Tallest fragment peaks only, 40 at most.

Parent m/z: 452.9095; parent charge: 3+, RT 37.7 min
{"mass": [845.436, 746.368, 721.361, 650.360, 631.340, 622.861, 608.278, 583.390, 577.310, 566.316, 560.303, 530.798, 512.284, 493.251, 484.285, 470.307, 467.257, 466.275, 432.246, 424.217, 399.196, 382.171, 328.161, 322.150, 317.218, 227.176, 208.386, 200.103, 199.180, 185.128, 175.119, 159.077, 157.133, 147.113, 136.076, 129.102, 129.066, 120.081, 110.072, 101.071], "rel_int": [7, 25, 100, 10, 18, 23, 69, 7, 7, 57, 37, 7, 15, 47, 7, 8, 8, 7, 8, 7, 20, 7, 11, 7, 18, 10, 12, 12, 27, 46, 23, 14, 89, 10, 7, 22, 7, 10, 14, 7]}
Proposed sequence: AGAQALVDAGADGIK (confidence 0.99)
Modified residues: none
Chemical formula: C57H97N17O21
Intensity explained: 27%
Cleavages seen: 11 of 14
Protein match: Inosine-5'-monophosphate dehydrogenase (guaB, A0A9R0NRH9)
Position in protein: 292-306
Protein's organism: Amycolatopsis mediterranei
Precursor neutral mass: 1355.707 Da
Fragment assignments:
y(1) 147.11
y(3) 317.22
y(4) 432.25
y(6) 560.30
y(7) 631.34
y(8) 746.37
y(9) 845.44
b(2) 129.07
b(3) 200.10
b(4) 328.16
b(5) 399.20
b(6) 512.28
y(1)-H2O 129.10
b(5)-NH3 382.17
a(2) 101.07
a(6) 484.29

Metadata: The sample under study is from Amycolatopsis mediterranei S699. Experimental condition: material: cells. Digestion protease: trypsin. The instrument used was Q Exactive.